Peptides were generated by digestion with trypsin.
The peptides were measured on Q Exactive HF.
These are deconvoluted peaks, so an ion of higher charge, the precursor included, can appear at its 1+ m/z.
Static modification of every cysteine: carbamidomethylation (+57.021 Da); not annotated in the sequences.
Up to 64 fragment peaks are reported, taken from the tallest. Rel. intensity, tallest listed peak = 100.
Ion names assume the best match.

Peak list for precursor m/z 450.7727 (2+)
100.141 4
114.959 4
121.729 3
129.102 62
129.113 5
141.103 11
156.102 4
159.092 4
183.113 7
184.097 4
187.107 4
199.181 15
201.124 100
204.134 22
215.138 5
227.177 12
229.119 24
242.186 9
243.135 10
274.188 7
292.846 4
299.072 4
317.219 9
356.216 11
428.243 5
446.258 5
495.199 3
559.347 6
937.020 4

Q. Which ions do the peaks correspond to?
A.
y2 +KG 204.134
y3 +L 317.219
y4 +E 446.258
y5 +I 559.347
b2 +DL 229.119
y2-NH3 187.107
a2 201.124
internal LL-CO 199.181
internal IE-CO 215.138
internal LL 227.177
internal LK 242.186
internal IE 243.135
internal LIE 356.216

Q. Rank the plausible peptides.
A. DLLIELKG - confident

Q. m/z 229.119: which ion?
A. m/z 229.119 corresponds to b2, i.e. the first 2 residues (DL), charge 1+.

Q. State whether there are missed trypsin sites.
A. 1 found, after K7.

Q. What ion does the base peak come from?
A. Peak at m/z 201.124, assigned a2: the first 2 residues (DL), charge 1+, minus CO.